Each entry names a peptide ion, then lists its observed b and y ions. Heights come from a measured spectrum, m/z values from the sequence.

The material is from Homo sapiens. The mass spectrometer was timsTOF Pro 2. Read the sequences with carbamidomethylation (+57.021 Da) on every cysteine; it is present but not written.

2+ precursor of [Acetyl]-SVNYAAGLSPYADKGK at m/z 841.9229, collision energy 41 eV
332.229 3613 = y3
343.161 9009 = b3
506.225 5942 = b4
518.293 4060 = y5
577.262 10000 = b5
648.299 4009 = b6
705.320 5098 = b7
778.409 5200 = y7
818.404 3960 = b8
865.441 7129 = y8
978.525 4702 = y9
1035.547 4702 = y10
1106.584 3169 = y11
1177.621 6040 = y12
1340.684 1931 = y13

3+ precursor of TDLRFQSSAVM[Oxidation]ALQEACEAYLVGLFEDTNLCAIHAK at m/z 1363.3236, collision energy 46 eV
355.209 9487 = y3
468.293 7437 = y4
486.267 8335 = b4
709.840 10000 = y12++
794.893 9614 = y14++
812.445 8076 = y7
1062.988 5640 = b19++
1142.562 7563 = y10
1588.779 6152 = y14

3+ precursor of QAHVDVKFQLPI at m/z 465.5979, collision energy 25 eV
229.155 5649 = y2
276.132 10000 = b5++
337.162 6411 = b3
436.230 8853 = b4
463.248 9468 = b8++
527.277 7788 = b9++
551.257 3130 = b5
583.819 6948 = b10++
632.346 5498 = b11++
633.864 7329 = y11++
650.326 6108 = b6
778.421 5952 = b7
1053.548 916 = b9

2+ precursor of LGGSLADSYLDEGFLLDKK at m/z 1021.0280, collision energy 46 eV
228.134 5220 = b3
275.208 8789 = y2
315.166 6362 = b4
390.235 6104 = y3
428.250 3567 = b5
499.287 3457 = b6
503.319 5293 = y4
614.314 10000 = b7
616.403 3567 = y5
701.346 4302 = b8
763.471 6396 = y6
820.493 4265 = y7
864.410 3494 = b9
949.535 4448 = y8
977.494 2390 = b10
1064.562 5039 = y9
1092.521 3787 = b11
1177.646 4668 = y10
1221.563 2463 = b12
1278.585 2500 = b13
1340.710 2573 = y11
1425.653 1838 = b14
1427.742 3787 = y12
1538.737 2942 = b15
1542.769 3494 = y13
1613.806 368 = y14
1651.821 1508 = b16

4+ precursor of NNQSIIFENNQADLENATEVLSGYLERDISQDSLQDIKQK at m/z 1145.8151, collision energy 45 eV
229.093 10000 = b2
357.152 9521 = b3
444.184 5713 = b4
557.268 7524 = b5
670.352 8477 = b6
817.420 6382 = b7
837.444 9810 = y14++
1218.142 7905 = y21++
1425.728 9331 = y25++

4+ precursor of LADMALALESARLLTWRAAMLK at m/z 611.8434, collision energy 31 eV
300.155 6362 = b3
391.237 5703 = y3
502.233 8511 = b5
545.315 8760 = y9++
689.413 6113 = y6
799.438 5869 = b8
823.464 5288 = y14++
880.006 9092 = y15++
915.525 8926 = y16++
1007.585 10000 = y18++